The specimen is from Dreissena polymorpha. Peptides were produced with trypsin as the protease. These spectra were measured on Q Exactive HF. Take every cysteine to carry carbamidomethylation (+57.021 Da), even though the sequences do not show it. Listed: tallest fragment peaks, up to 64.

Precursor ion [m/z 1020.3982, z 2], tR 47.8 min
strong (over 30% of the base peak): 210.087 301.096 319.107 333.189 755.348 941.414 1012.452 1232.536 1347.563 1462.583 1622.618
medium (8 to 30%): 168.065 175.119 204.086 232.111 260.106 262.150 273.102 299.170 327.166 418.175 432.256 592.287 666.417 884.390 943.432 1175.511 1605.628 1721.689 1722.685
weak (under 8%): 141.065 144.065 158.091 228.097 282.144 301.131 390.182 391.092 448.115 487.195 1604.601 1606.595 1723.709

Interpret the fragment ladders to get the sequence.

Precursor neutral mass is 2038.782 Da (m/z 1020.3982, charge state 2+).

y ladder, starting at 19.018 for water plus a proton, read from the C-terminus:
y1 175.119: +156.101 = R
y2 262.150: +87.031 = S
y3 333.189: +71.039 = A
y4 432.256: +99.067 = V
y5 592.287: +160.031 = C(+57.02)
y6 755.348: +163.061 = Y
y7 884.390: +129.042 = E
y8 941.414: +57.024 = G
y9 1012.452: +71.038 = A
y10 1175.511: +163.059 = Y
y11 1232.536: +57.025 = G
y12 1347.563: +115.027 = D
y13 1462.583: +115.020 = D
y14 1622.618: +160.035 = C(+57.02)
y15 1721.689: +99.071 = V
Intact peptide (MH+) less the final y ion: 318.10 = an open gap

The b ions, taken from the N-terminus, build up from a proton (1.007):
b(n) 319.107: +318.100 = an open gap
b(n) 418.175: +99.068 = V

Together the steps give <gap 318.100>VCDDGYAGEYCVASR, with each open stretch written as its mass.

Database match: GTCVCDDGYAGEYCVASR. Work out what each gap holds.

The gap of 318.100 is GTC(cam), calculated 318.100.
Whole peptide: calculated 2038.782 Da, measured 2038.782.

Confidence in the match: 0.99
Explained peaks: 141.065 = b2-H2O; 158.091 = y1-NH3; 175.119 = y1; 232.111 = int(CV-CO); 260.106 = int(CV); 262.150 = y2; 301.096 = b3-H2O; 319.107 = b3; 333.189 = y3; 390.182 = a4; 391.092 = int(CDD); 418.175 = b4; 432.256 = y4; 448.115 = int(CDDG); 592.287 = y5; 755.348 = y6; 884.390 = y7; 941.414 = y8; 1012.452 = y9; 1175.511 = y10; 1232.536 = y11; 1347.563 = y12; 1462.583 = y13; 1604.601 = y14-H2O; 1622.618 = y14; 1721.689 = y15; 1722.685 = y15 13C